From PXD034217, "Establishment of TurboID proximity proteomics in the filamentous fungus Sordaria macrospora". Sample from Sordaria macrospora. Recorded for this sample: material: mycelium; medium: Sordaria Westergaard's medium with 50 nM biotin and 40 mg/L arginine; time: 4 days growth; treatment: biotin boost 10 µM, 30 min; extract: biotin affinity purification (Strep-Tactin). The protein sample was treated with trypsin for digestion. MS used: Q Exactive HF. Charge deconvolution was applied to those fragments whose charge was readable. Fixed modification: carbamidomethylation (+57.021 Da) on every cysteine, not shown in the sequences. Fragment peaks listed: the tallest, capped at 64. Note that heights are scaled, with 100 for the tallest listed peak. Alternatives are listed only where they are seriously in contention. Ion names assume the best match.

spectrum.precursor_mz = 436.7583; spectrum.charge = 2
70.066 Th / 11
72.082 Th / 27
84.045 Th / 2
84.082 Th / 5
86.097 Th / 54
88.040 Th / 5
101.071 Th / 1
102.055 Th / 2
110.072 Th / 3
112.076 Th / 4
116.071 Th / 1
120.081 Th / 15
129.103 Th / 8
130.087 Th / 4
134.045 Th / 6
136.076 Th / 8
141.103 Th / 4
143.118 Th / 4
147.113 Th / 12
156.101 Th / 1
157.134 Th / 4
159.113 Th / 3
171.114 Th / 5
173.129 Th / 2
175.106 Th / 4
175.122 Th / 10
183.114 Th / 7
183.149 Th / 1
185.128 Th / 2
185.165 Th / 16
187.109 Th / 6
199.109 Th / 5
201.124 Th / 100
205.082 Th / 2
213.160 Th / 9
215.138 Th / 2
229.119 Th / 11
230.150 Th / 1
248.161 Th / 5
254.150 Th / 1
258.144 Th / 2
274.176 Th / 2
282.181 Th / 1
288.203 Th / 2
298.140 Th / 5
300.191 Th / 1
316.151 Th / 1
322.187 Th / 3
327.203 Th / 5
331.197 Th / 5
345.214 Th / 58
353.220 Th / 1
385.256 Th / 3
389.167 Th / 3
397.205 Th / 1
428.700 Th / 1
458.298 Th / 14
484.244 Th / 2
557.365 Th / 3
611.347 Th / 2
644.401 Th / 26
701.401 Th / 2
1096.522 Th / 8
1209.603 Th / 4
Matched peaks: 147.113 = y1; 345.214 = y3; 458.298 = y4; 557.365 = y5; 201.124 = b2; 316.151 = b3; 129.103 = y1-H2O; 130.087 = y1-NH3; 327.203 = y3-H2O; 183.114 = b2-H2O; 298.140 = b3-H2O; 397.205 = b4-H2O; 611.347 = b6-H2O; 173.129 = a2; 171.114 = internal TP-CO; 185.165 = internal VL-CO; 199.109 = internal TP; 213.160 = internal VL; 215.138 = internal LT; 70.066 = Imm-P; 72.082 = Imm-V; 84.082 = Imm-K-NH3; 86.097 = Imm-L/I; 88.040 = Imm-D
Best match: TVDVLTPK
Confidence: likely, 70%
Other contenders: TVDVLPTK (long shot, 25%)
The order of two neighbouring residues is in doubt.